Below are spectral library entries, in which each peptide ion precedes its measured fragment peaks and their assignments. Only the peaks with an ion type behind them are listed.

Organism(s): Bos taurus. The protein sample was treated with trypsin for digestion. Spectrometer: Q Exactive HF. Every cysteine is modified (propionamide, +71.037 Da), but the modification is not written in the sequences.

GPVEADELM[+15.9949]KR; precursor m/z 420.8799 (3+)
```text
88.040 5 [imm. D],
102.055 14 [imm. E],
112.087 4 [imm. R-NH3],
127.087 100 [a2+],
155.081 89 [b2+],
158.093 4 [y1-NH3+],
169.133 15 [internal-PV-CO],
175.119 32 [y1+],
187.071 3 [internal-AD],
197.128 9 [internal-PV],
201.123 34 [internal-VE-CO],
226.155 12 [a3+],
229.118 24 [internal-VE],
245.077 7 [internal-DE],
254.151 8 [b3+],
303.215 8 [y2+],
314.693 4 [y5-CH4SO++],
337.686 12 [y5-H2O++],
346.691 13 [y5++],
386.250 8 [y3-CH4SO+],
401.873 25 [y10+++],
404.203 13 [y6++],
407.725 16 [y7-CH4SO++],
439.724 31 [y7++],
450.249 10 [y3+],
472.245 9 [y8-CH4SO++],
495.240 35 [y8-H2O++],
499.336 8 [y4-CH4SO+],
504.246 40 [y8++],
512.234 5 [internal-PVEAD],
521.781 14 [y9-CH4SO++],
553.778 39 [y9++],
563.330 8 [y4+],
628.373 5 [y5-CH4SO+],
692.376 9 [y5+],
743.404 8 [y6-CH4SO+],
807.400 13 [y6+],
814.442 17 [y7-CH4SO+],
878.438 19 [y7+]
```
Assignment confidence: 99%

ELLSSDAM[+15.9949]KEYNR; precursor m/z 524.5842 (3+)
```text
136.075 30 [imm. Y],
175.119 45 [y1+],
215.138 69 [a2+],
225.123 26 [b2-H2O+],
243.134 14 [b2+],
521.729 19 [y8++],
533.249 28 [y9-CH4SO++],
565.251 29 [y9++],
576.769 86 [y10-CH4SO++],
581.268 27 [y4+],
599.763 21 [y10-H2O++],
608.761 100 [y10++],
665.308 46 [y11++],
709.366 26 [y5+]
```
Assignment confidence: 99%

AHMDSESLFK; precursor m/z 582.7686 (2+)
```text
84.045 10 [imm. E-H2O],
84.081 12 [imm. K-NH3],
86.097 100 [imm. L/I],
88.040 4 [imm. D],
102.055 12 [imm. E],
110.071 27 [imm. H],
120.081 23 [imm. F],
129.102 25 [y1-H2O+],
130.087 11 [y1-NH3+],
147.112 23 [y1+],
181.108 24 [a2+],
183.112 16 [internal-SL-H2O],
201.123 37 [internal-SL],
209.103 91 [b2+],
269.105 4 [internal-HM],
276.169 5 [y2-H2O+],
294.181 19 [y2+],
340.143 9 [b3+],
407.263 6 [y3+],
455.168 4 [b4+],
494.295 6 [y4+],
538.244 3 [y9-H2O++],
547.250 35 [y9++],
710.365 8 [y6+],
758.278 7 [b7+],
825.398 14 [y7+],
853.341 4 [b8-H2O+],
871.352 4 [b8+],
956.439 37 [y8+]
```
Assignment confidence: 99%

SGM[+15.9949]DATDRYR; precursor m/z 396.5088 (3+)
```text
88.040 25 [imm. D],
112.087 8 [imm. R-NH3],
117.066 34 [a2+],
136.076 10 [imm. Y],
145.061 30 [b2+],
158.093 4 [y1-NH3+],
175.119 31 [y1+],
247.645 32 [y3++],
292.095 5 [b3+],
338.182 4 [y2+],
355.681 18 [y5++],
367.498 3 [y9+++],
375.176 27 [precursor-CH4SO+++],
382.193 5 [y6-H2O++],
391.201 81 [y6++],
439.709 3 [y7-H2O++],
448.715 100 [y7++],
490.233 53 [y8-CH4SO++],
494.285 5 [y3+],
518.745 79 [y9-CH4SO++],
522.232 29 [y8++],
550.743 37 [y9++],
592.286 5 [y4-NH3+],
693.330 7 [y5-NH3+],
764.374 3 [y6-NH3+]
```
Assignment confidence: 99%

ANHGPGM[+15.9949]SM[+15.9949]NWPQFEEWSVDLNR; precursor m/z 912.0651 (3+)
```text
226.120 61 [internal-PQ],
289.162 14 [y2+],
323.146 11 [b3+],
341.146 78 [b7++],
373.189 14 [internal-PQF],
402.244 31 [y3+],
502.228 16 [internal-PQFE],
517.272 25 [y4+],
599.719 15 [b11-NH3++],
608.232 23 [b11++],
616.336 25 [y5+],
631.274 16 [internal-PQFEE],
656.772 10 [b12++],
681.276 15 [b7+],
703.375 55 [y6+],
720.795 11 [b13++],
760.354 43 [y12++],
889.454 73 [y7+],
965.387 19 [b10-CH4SO+],
1018.496 39 [y8+],
1029.389 27 [b10+],
1147.526 44 [y9+],
1151.465 37 [b11-CH4SO+],
1215.450 46 [b11+],
1294.595 74 [y10+],
1422.649 26 [y11+],
1519.726 100 [y12+]
```
Assignment confidence: 99%

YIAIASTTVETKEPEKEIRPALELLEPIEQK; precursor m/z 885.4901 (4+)
```text
249.160 91 [a2+],
257.160 5 [y2-H2O+],
258.145 6 [y2-NH3+],
260.124 4 [internal-AST],
275.171 11 [y2+],
277.154 46 [b2+],
348.192 54 [b3+],
404.210 3 [y3+],
468.246 4 [internal-PIEQ],
532.306 3 [b5+],
614.350 19 [y5+],
743.393 3 [y6+],
824.986 5 [y14++],
825.483 7 [y14++ 13C],
873.818 5 [y22+++],
906.836 3 [y23+++],
953.546 3 [y16++],
974.203 8 [y25+++],
1003.211 39 [y26+++],
1026.892 65 [y27+++],
1064.597 23 [y28+++],
1066.604 14 [y18++],
1088.267 100 [y29+++],
1122.113 4 [y19-H2O++],
1131.132 7 [y19++],
1131.617 9 [b30+++],
1195.181 4 [y20++],
1212.647 5 [b22-NH3++],
1245.700 4 [y21++],
1246.200 8 [y21++ 13C],
1310.211 8 [y22++],
1539.832 3 [y27++]
```
Assignment confidence: 99%